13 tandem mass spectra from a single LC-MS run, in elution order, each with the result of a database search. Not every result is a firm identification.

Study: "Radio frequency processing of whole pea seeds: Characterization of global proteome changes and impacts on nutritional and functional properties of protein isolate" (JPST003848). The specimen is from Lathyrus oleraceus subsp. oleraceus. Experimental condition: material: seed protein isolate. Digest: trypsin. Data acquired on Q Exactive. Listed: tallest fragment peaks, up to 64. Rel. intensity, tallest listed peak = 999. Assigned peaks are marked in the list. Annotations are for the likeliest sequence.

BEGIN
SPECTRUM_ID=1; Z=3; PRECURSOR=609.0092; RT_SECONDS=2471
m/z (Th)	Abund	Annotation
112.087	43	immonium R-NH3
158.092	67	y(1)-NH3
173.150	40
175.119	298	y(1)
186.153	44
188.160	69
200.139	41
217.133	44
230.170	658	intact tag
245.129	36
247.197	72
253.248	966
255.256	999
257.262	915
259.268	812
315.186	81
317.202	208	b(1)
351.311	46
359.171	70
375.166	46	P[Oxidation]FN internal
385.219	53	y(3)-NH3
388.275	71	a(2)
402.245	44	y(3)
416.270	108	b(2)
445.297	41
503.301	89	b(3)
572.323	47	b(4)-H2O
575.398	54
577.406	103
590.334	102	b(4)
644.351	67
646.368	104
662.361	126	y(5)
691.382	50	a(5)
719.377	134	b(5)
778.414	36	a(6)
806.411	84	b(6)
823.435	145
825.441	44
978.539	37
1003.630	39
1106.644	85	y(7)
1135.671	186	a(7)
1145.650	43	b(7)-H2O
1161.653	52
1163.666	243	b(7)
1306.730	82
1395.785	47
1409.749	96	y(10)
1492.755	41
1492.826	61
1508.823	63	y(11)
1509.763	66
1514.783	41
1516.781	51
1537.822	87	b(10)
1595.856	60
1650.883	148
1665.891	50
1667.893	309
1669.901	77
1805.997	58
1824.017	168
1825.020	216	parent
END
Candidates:
* [TMT6plex]-SVSSESK[TMT6plex]P[Oxidation]FNLR (likely, 75%)
* other (long shot, 25%)

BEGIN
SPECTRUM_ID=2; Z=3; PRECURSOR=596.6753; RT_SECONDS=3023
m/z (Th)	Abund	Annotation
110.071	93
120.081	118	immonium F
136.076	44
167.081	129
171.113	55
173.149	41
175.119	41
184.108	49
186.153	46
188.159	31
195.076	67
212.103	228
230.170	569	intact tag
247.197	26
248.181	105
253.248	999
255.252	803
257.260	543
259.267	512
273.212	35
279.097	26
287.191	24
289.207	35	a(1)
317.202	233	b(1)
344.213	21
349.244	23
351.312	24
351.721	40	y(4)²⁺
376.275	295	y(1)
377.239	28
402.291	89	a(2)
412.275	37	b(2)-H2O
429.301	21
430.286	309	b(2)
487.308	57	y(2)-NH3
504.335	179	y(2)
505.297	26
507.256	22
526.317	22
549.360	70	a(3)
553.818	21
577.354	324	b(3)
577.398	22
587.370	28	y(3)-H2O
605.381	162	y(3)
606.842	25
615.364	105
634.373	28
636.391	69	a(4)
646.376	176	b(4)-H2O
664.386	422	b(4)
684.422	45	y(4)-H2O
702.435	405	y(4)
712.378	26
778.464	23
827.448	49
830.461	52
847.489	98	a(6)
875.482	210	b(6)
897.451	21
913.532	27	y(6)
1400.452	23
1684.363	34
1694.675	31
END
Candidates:
* [TMT6plex]-SIFSPNPNPTQK[TMT6plex] (near certain, 99%)

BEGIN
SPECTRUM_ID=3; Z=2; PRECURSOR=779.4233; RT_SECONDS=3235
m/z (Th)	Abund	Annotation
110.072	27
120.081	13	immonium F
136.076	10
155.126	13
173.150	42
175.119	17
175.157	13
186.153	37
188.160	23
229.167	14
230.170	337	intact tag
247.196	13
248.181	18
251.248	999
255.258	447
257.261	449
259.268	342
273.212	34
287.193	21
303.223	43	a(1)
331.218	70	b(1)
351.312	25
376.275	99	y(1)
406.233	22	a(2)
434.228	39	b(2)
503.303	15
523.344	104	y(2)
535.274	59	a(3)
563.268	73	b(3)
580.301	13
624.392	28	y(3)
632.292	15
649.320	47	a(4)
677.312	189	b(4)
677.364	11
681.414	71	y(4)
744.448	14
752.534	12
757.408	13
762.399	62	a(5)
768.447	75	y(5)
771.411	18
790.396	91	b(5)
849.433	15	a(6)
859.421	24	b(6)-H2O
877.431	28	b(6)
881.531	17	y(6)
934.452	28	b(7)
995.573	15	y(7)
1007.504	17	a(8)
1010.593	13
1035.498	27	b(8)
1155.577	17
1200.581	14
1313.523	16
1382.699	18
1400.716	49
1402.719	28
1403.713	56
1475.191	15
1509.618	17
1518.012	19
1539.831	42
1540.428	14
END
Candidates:
* [+229.1629]-TCENLSGTFK[+229.1629] (very likely, 90%)

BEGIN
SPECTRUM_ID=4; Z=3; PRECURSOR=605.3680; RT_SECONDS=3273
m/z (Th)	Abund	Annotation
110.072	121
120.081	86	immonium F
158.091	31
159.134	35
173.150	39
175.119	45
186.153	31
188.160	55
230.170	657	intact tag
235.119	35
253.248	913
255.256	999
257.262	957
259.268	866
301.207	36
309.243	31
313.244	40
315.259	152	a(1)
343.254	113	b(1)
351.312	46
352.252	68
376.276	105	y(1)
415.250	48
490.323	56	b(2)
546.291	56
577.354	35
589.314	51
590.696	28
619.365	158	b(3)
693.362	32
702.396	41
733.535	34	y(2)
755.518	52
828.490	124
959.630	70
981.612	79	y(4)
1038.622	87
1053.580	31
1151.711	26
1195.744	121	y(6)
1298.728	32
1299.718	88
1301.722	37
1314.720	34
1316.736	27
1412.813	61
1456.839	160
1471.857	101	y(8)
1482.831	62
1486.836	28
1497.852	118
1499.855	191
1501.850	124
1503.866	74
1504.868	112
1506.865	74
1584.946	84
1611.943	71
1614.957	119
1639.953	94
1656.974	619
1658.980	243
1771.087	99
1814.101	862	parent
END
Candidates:
* [TMT6plex]-LFEITPEK[TMT6plex]K[TMT6plex], carrying a sodium ion in place of a proton (+21.982 Da) at an undetermined site (toss-up, 40%)
* other (toss-up, 60%)

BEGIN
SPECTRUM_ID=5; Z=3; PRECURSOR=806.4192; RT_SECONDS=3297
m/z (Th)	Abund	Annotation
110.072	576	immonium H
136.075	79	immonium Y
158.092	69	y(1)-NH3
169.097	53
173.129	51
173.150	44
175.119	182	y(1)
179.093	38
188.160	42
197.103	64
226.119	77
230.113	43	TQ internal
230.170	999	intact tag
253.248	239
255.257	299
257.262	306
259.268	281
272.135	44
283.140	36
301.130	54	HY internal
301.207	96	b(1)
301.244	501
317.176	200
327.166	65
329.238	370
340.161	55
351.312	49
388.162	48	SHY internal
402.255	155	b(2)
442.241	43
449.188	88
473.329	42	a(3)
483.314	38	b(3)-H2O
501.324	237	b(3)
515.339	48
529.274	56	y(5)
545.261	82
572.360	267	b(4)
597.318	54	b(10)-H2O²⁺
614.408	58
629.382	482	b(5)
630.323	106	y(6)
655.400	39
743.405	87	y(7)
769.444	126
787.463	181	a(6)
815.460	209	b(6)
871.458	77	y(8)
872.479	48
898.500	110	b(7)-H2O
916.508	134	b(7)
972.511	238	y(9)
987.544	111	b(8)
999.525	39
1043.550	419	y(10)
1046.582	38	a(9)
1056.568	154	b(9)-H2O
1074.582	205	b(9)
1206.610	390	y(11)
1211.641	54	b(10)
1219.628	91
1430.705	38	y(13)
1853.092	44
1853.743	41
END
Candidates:
* [TMT6plex]-ATVAGWTASHYATQLTVD[Dehydrated]GTR (likely, 70%)
* [TMT6plex]-ATVAGWTASHYATQLTVDGT[Dehydrated]R (long shot, 10%)
* [TMT6plex]-ATVAGWTASHYATQLT[Dehydrated]VDGTR (long shot, 5%)
These differ only in where the modification sits.

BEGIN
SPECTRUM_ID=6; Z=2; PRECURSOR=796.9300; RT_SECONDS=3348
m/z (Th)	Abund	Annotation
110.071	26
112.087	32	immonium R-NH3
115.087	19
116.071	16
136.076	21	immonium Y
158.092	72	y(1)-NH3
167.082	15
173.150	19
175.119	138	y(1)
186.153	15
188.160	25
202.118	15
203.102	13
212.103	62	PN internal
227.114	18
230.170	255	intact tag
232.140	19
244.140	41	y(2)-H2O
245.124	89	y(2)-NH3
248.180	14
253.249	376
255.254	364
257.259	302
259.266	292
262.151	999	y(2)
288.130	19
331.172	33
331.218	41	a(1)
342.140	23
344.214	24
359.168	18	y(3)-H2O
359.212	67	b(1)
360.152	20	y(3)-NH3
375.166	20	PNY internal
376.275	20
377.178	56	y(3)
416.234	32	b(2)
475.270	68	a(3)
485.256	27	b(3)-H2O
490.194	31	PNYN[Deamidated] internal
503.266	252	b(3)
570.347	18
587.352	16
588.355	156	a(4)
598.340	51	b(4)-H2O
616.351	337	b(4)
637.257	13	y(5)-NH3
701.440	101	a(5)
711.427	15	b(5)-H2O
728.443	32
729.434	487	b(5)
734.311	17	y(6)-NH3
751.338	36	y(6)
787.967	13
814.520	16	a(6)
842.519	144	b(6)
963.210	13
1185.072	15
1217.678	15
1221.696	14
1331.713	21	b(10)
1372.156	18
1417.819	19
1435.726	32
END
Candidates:
* [TMT6plex]-EGSLLLPNYN[Deamidated]SR (near certain, 99%)

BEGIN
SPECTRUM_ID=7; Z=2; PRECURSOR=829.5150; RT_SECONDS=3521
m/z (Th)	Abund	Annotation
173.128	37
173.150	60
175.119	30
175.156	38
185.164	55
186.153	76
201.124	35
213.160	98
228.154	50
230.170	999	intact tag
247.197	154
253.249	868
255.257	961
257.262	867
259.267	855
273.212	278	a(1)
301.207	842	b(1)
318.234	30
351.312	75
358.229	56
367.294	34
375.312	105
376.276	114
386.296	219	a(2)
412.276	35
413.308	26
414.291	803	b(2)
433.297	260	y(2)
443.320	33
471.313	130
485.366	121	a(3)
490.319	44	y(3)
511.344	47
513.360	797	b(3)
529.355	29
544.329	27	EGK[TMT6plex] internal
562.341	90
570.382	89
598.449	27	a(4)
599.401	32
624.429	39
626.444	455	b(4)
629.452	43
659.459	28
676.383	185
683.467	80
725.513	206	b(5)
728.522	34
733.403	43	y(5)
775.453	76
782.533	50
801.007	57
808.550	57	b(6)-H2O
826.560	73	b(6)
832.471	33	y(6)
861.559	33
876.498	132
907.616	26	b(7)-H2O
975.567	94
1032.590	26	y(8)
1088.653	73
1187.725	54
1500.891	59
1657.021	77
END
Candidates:
* [TMT6plex]-AIVIVTVNEGK[TMT6plex]G (near certain, 99%)

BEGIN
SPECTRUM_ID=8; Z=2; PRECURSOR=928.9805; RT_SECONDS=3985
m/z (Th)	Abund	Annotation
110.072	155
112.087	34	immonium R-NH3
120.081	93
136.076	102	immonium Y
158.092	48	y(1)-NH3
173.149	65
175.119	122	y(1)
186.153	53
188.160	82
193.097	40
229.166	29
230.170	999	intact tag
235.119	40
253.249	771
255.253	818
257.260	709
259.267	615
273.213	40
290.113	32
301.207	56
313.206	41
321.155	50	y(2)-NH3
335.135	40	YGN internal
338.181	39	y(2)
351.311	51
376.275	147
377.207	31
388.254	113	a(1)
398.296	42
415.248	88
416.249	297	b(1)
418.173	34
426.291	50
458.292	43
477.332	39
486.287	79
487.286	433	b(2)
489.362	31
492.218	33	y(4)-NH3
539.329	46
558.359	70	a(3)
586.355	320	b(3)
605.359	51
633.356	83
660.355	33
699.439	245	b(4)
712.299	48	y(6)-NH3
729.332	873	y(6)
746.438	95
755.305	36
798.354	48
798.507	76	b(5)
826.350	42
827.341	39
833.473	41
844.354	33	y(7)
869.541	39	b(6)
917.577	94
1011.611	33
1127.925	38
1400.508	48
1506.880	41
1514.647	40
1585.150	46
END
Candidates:
* [TMT6plex]-WAVLVAGSN[Deamidated]GYGNYR (very likely, 90%)

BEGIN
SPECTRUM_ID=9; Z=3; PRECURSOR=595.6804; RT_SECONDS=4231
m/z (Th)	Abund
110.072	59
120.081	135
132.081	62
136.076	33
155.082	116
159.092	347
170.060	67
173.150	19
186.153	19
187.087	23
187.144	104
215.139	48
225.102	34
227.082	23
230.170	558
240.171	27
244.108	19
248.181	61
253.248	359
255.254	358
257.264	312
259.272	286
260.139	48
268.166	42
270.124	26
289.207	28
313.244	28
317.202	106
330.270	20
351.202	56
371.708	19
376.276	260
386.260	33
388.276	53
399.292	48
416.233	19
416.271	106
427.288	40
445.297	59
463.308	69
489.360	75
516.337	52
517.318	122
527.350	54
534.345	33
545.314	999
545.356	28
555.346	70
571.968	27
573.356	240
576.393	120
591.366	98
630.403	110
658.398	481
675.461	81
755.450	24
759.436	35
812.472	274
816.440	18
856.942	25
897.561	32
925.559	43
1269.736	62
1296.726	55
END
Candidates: unassigned

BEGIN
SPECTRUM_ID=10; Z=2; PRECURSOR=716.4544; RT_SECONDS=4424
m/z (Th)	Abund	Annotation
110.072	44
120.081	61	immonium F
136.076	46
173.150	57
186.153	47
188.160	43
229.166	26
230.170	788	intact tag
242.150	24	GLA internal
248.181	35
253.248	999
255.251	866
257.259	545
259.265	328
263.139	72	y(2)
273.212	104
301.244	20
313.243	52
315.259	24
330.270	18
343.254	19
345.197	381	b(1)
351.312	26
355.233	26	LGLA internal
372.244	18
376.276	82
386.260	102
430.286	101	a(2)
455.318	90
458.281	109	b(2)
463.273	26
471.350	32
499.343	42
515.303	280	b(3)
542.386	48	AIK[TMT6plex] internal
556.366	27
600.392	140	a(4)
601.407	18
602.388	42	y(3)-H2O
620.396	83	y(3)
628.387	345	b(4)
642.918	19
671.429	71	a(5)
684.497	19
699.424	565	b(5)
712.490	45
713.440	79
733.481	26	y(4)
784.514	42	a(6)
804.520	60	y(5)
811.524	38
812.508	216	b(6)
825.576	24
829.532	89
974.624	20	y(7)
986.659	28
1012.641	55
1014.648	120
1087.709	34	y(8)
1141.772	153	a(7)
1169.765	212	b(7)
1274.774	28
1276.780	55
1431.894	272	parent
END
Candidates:
* [TMT6plex]-DLGLAIK[TMT6plex]PF (near certain, 99%)

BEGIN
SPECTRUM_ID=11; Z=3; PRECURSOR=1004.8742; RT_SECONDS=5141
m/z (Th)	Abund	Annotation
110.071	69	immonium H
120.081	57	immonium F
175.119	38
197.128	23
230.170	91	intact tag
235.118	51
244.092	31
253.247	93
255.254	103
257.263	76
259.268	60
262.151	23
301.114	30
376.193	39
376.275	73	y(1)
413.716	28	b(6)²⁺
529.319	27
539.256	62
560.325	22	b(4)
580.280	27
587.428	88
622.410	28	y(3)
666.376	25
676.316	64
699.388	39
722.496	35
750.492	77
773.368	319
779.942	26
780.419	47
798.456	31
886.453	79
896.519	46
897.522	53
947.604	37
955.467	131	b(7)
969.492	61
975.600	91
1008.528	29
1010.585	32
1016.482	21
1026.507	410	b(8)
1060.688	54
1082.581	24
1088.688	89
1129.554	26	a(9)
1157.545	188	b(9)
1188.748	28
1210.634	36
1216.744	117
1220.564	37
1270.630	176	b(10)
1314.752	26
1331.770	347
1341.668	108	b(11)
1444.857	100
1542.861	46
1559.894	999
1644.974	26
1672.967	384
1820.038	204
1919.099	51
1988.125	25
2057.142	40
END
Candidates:
* [TMT6plex]-SATAHEEAMLAIGALAYATGTEFVK[TMT6plex] via the M+2 peak (very likely, 90%)

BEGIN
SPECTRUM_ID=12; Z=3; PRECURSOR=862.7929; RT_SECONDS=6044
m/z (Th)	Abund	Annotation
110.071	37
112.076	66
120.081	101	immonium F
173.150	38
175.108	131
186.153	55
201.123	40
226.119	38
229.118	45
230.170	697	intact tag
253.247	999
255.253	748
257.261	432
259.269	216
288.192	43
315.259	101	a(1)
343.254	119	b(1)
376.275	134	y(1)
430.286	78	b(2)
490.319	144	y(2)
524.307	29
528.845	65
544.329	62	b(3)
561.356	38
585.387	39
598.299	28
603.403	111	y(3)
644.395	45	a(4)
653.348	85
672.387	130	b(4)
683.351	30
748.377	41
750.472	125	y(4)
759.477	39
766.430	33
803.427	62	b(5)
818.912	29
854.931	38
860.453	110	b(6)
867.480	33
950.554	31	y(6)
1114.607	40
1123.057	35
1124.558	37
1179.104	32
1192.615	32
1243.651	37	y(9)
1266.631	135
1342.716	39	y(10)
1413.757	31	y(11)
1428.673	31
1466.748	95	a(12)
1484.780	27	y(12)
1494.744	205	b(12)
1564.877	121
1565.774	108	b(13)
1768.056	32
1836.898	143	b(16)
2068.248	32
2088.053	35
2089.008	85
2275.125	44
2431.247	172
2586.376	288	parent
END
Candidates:
* [TMT6plex]-LSNQMGLEAAVEAAAEFLNK[TMT6plex], carrying a sodium ion in place of a proton (+21.982 Da) at an undetermined site (very likely, 90%)

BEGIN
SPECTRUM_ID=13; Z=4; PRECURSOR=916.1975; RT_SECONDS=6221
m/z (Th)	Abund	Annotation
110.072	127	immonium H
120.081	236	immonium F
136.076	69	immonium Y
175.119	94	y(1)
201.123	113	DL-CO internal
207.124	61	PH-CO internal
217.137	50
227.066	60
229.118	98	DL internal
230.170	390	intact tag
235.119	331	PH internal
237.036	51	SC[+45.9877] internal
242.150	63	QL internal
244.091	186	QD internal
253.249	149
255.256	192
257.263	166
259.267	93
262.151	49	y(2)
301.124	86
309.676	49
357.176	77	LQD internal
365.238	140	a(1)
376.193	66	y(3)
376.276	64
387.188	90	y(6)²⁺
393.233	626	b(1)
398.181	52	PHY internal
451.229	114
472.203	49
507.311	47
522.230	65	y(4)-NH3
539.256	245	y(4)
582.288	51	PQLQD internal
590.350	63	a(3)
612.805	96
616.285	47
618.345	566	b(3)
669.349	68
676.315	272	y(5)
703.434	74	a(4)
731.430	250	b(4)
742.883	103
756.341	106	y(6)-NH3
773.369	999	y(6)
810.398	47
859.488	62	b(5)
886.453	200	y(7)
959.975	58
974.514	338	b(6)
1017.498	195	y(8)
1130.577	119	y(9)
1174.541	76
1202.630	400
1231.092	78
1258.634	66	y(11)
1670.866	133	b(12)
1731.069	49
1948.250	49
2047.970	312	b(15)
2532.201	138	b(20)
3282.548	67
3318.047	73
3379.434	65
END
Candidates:
* [TMT6plex]-YPQLQDLDLFVSC[Methylthio]VEINEGALMLPHYNSR and a sodium ion in place of a proton (+21.982 Da), position not fixed by the fragments (toss-up, 40%)
* other (toss-up, 60%)